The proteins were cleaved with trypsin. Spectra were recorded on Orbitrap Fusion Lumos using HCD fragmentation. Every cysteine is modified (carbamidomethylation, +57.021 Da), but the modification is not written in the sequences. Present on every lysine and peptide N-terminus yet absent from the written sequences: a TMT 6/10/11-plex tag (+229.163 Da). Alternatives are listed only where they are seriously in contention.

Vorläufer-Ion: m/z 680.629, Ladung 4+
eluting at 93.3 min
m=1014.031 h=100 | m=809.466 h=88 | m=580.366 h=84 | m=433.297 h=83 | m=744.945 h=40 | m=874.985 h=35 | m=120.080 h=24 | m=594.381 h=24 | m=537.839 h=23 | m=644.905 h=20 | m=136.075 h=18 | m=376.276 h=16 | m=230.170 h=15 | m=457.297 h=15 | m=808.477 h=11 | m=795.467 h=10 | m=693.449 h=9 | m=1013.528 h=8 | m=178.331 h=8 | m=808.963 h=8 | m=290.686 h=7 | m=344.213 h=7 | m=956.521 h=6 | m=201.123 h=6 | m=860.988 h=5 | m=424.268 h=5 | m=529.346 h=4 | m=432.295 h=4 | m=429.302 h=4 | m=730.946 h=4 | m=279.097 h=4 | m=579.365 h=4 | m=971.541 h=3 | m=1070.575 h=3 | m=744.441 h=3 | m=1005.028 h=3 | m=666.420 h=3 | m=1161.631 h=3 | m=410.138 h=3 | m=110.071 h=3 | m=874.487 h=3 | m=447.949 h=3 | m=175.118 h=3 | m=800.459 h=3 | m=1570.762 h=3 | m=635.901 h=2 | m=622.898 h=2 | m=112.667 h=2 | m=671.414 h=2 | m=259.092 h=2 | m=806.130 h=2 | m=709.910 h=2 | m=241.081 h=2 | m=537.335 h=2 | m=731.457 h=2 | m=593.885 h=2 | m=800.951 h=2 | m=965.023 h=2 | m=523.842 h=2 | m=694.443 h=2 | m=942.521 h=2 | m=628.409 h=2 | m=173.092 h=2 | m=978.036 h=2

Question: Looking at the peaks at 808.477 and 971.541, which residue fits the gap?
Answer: They sit 163.064 apart, and that matches tyrosine (Y) (residue mass 163.063).

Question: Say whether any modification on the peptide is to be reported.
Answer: The answer is no.

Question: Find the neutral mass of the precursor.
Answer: With 1.00728 as the proton mass, (m/z − 1.00728) × 4 = 2718.487 Da.

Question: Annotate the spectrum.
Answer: [(376.276, "y(1)"), (433.297, "y(2)"), (580.366, "y(3)"), (290.686, "y(3)++"), (693.449, "y(4)"), (808.477, "y(5)"), (971.541, "y(6)"), (344.213, "b(1)"), (457.297, "b(2)"), (537.839, "b(5)++"), (594.381, "b(6)++"), (644.905, "b(7)++"), (744.945, "b(9)++"), (809.466, "b(10)++"), (874.985, "b(11)++"), (956.521, "b(12)++"), (1014.031, "b(13)++"), (1070.575, "b(14)++"), (635.901, "b(7)-H2O++"), (671.414, "b(8)-H2O++"), (800.459, "b(10)-H2O++"), (800.951, "b(10)-NH3++"), (1005.028, "b(13)-H2O++"), (429.302, "a(2)"), (173.092, "internal TA"), (241.081, "internal EE-H2O"), (259.092, "internal EE"), (279.097, "internal YD"), (410.138, "internal MYD"), (120.080, "immonium F"), (136.075, "immonium Y"), (230.170, "tag ion")]

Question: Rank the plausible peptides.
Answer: NLPYKITAEEMYDIFGK
P(correct): 0.99

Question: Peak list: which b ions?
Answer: b1, b2, b5, b6, b7, b9, b10, b11, b12, b13 and b14.

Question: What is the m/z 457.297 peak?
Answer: Assignment for m/z 457.297: b(2), i.e. the first 2 residues (NL), charge 1+.

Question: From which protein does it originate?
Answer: Splicing factor 3B subunit 6 (SF3B6, Q9Y3B4), residues 25 to 41.

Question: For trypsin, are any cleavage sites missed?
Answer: missed=1; after K5.